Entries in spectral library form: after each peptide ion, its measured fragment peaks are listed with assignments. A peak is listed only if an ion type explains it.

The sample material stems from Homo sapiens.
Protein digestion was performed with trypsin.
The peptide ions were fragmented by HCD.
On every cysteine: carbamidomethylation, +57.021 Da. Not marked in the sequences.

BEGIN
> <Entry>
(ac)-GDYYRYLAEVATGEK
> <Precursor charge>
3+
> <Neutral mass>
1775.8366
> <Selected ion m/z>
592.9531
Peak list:
[102.0545,37] "imm(E)"
[129.1015,35] "y1-H2O"
[130.0852,18] "y1-NH3"
[136.0757,83] "imm(Y)"
[147.1117,33] "y1"
[173.0905,19] "AT internal"
[187.0710,37] "a2"
[215.0648,33] "b2"
[333.1765,24] "y3"
[349.1454,16] "b5++"
[430.6797,17] "b6++"
[434.2249,42] "y4"
[505.2610,81] "y5"
[604.3307,61] "y6"
[697.2942,31] "b5"
[700.3665,100] "y12++"
[733.3780,51] "y7"
[781.8982,100] "y13++"
[804.4059,68] "y8"
[830.4184,16] "y14-H2O++"
[839.4124,25] "y14++"
[842.3322,16] "b6-H2O"
[860.3569,81] "b6"
[945.4507,24] "a7"
[973.4437,35] "b7"
[1044.4805,34] "b8"
[1173.5083,63] "b9"
END
Posterior probability: 99%